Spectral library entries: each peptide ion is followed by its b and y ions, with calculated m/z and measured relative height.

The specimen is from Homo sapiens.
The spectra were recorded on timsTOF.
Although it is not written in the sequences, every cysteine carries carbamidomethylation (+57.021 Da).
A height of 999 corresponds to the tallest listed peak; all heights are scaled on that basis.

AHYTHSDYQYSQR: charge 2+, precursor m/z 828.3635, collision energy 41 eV
372.167 -> 432 = b3;
390.210 -> 999 = y3;
473.214 -> 441 = b4;
610.273 -> 180 = b5;
697.305 -> 261 = b6;
844.395 -> 324 = y6;
959.422 -> 621 = y7;
1046.454 -> 486 = y8;
1103.454 -> 369 = b9;
1183.513 -> 495 = y9;
1266.517 -> 621 = b10;
1284.560 -> 540 = y10

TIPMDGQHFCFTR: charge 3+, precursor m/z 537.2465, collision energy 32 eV
276.167 -> 290 = y2;
423.235 -> 437 = y3;
434.200 -> 281 = y6(2+);
514.237 -> 534 = b9(2+);
526.740 -> 502 = y8(2+);
583.266 -> 364 = y4;
649.774 -> 313 = y10(2+);
698.300 -> 212 = y11(2+);
730.334 -> 999 = y5;
867.393 -> 391 = y6;
1052.473 -> 203 = y8;
1298.541 -> 285 = y10

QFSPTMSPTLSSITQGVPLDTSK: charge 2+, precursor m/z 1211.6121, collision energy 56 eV
335.193 -> 771 = y3;
363.166 -> 890 = b3;
450.219 -> 999 = y4;
660.356 -> 706 = y6;
692.307 -> 619 = b6;
779.339 -> 640 = b7;
816.446 -> 630 = y8;
944.505 -> 576 = y9;
1045.552 -> 293 = y10;
1177.556 -> 98 = b11;
1264.588 -> 500 = b12;
1332.701 -> 98 = y13;
1643.885 -> 500 = y16

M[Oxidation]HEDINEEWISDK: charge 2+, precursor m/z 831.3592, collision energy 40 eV
285.102 -> 999 = b2;
349.172 -> 632 = y3;
414.144 -> 781 = b3;
462.256 -> 769 = y4;
529.171 -> 655 = b4;
648.335 -> 723 = y5;
756.298 -> 103 = b6;
1248.574 -> 103 = y10;
1377.617 -> 735 = y11

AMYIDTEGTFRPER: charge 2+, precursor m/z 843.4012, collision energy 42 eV
366.148 -> 733 = b3;
401.214 -> 611 = y3;
479.232 -> 311 = b4;
594.259 -> 544 = b5;
695.307 -> 999 = b6;
862.453 -> 855 = y7;
991.496 -> 455 = y8

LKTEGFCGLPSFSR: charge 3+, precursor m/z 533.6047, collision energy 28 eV
496.251 -> 518 = y4;
593.304 -> 999 = y5;
669.332 -> 490 = b12(2+);
676.366 -> 354 = b6;
679.314 -> 518 = y12(2+);
706.388 -> 781 = y6;
743.361 -> 272 = y13(2+);
893.419 -> 400 = b8

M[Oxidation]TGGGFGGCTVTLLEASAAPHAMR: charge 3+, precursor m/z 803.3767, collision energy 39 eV
249.090 -> 554 = b2;
341.676 -> 612 = y6(2+);
377.195 -> 922 = y7(2+);
420.155 -> 168 = b5;
514.255 -> 451 = y4;
520.751 -> 658 = y10(2+);
567.223 -> 290 = b6;
611.308 -> 999 = y5;
624.245 -> 645 = b7;
633.835 -> 400 = y12(2+);
681.266 -> 277 = b8;
682.345 -> 670 = y6;
684.359 -> 348 = y13(2+);
753.382 -> 297 = y7;
840.414 -> 761 = y8;
841.297 -> 148 = b9;
864.432 -> 180 = y16(2+);
911.452 -> 606 = y9;
921.453 -> 335 = y18(2+);
942.344 -> 426 = b10;
1040.494 -> 619 = y10;
1041.413 -> 335 = b11;
1052.009 -> 361 = y21(2+);
1080.520 -> 438 = y22(2+);
1142.461 -> 503 = b12;
1153.578 -> 71 = y11;
1255.545 -> 374 = b13;
1266.662 -> 290 = y12;
1367.710 -> 400 = y13;
1466.778 -> 77 = y14;
1567.826 -> 174 = y15